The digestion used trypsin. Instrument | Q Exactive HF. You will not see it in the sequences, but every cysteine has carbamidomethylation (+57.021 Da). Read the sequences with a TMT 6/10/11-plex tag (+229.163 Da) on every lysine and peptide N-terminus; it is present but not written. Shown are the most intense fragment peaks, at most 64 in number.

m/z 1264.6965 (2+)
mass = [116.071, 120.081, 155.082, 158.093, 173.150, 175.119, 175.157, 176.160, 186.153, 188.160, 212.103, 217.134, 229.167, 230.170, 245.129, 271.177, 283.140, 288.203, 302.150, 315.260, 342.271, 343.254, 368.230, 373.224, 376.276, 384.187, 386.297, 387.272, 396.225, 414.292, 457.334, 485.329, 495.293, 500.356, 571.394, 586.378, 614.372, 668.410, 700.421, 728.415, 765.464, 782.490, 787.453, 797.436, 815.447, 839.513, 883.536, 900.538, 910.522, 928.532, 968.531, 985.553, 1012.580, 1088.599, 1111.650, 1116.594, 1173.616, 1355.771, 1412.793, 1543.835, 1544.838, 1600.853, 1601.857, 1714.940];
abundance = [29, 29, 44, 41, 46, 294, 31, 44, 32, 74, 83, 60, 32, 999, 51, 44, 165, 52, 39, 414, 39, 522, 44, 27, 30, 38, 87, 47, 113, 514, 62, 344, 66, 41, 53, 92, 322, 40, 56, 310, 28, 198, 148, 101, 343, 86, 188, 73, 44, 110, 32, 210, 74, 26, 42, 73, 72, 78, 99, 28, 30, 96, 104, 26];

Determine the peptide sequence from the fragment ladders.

The neutral mass is 2527.378 Da for the 2+ precursor at m/z 1264.6965.

y series, read from the C-terminus, beginning at water plus a proton (19.018):
y1 175.119: +156.101 = R
y2 288.203: +113.084 = L/I
y3 387.272: +99.069 = V
y4 500.356: +113.084 = L/I
y5 571.394: +71.038 = A
y7 782.490: +211.096 = a gap consistent with N + P
y8 883.536: +101.046 = T
y9 1012.580: +129.044 = E
y10 1111.650: +99.070 = V
y12 1355.771: +244.121 = a gap consistent with F + P, or L/I + M
y13 1412.793: +57.022 = G
y14 1543.835: +131.042 = M
y15 1600.853: +57.018 = G
Subtracting the last y ion from MH+: 927.53 = an unassigned stretch

b series (read from the N-terminus; start 1.007, a proton):
b1 343.254: +342.247 = L/I with the terminal +229.16
b2 414.292: +71.038 = A
b3 485.329: +71.037 = A
b4 614.372: +129.043 = E
b5 728.415: +114.043 = N
b6 815.447: +87.032 = S
b7 928.532: +113.085 = L/I
b8 985.553: +57.021 = G
b9 1116.594: +131.041 = M
b10 1173.616: +57.022 = G

What the steps support is LAAENSLGMG(244.121 Da)VET(211.096 Da)ALVLR; they leave the rest open. I and L are not distinguished.

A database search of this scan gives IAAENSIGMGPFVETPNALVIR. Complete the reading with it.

244.121 Da is PF, whose residues add up to 244.121.
211.096 Da is PN, whose residues add up to 211.096.
Peptide mass: 2527.367 Da (calculated).

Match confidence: 0.99
Assignments: immonium F = 120.081 | internal GP = 155.082 | y1-NH3+ = 158.093 | y1+ = 175.119 | internal PN = 212.103 | internal PF-CO = 217.134 | cleaved tag = 230.170 | internal PF = 245.129 | y2-NH3+ = 271.177 | internal PNA = 283.140 | y2+ = 288.203 | internal GPF = 302.150 | a1+ = 315.260 | b1+ = 343.254 | internal TPNA = 384.187 | a2+ = 386.297 | y3+ = 387.272 | internal PNAL = 396.225 | b2+ = 414.292 | a3+ = 457.334 | b3+ = 485.329 | internal PNALV = 495.293 | y4+ = 500.356 | y5+ = 571.394 | a4+ = 586.378 | b4+ = 614.372 | y6-NH3+ = 668.410 | a5+ = 700.421 | b5+ = 728.415 | y7-NH3+ = 765.464 | y7+ = 782.490 | a6+ = 787.453 | b6-H2O+ = 797.436 | b6+ = 815.447 | y8+ = 883.536 | a7+ = 900.538 | b7-H2O+ = 910.522 | b7+ = 928.532 | b8-NH3+ = 968.531 | b8+ = 985.553 | y9+ = 1012.580 | a9+ = 1088.599 | y10+ = 1111.650 | b9+ = 1116.594 | b10+ = 1173.616 | y12+ = 1355.771 | y13+ = 1412.793 | y14+ = 1543.835 | y14+ isotope = 1544.838 | y15+ = 1600.853 | y15+ isotope = 1601.857